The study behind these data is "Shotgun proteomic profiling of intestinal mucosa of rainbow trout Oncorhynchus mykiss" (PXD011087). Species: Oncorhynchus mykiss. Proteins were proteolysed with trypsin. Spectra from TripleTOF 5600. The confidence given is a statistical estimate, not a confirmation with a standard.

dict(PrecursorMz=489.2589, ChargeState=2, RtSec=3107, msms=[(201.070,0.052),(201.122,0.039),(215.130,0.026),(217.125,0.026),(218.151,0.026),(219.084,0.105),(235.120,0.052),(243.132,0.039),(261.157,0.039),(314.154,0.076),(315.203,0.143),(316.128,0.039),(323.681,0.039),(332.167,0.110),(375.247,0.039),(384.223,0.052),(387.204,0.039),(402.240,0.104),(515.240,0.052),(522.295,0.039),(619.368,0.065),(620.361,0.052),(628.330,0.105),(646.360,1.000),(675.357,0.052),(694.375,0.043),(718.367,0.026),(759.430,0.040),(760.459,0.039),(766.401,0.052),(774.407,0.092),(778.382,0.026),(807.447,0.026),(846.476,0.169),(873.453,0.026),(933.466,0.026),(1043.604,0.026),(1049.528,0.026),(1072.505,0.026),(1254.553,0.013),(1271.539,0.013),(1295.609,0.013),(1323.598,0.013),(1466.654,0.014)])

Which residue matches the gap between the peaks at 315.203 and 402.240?
Observed 87.037, residue mass 87.032, matched to serine (S).

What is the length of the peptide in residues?
It contains 9 residues.

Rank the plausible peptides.
MSIPFSPAK
Certainty: near certain, 99%

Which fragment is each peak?
b_2-H2O at 201.07, y_2-NH3 at 201.12, y_2 at 218.15, b_2 at 219.08, b_3-H2O at 314.15, y_3 at 315.20, y_6++ at 323.68, b_3 at 332.17, y_4-H2O at 384.22, y_4 at 402.24, y_6 at 646.36, y_7 at 759.43, y_8 at 846.48

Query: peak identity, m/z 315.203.
The peak at m/z 315.203 comes from y_3, that is, the last 3 residues (PAK), charge 1+.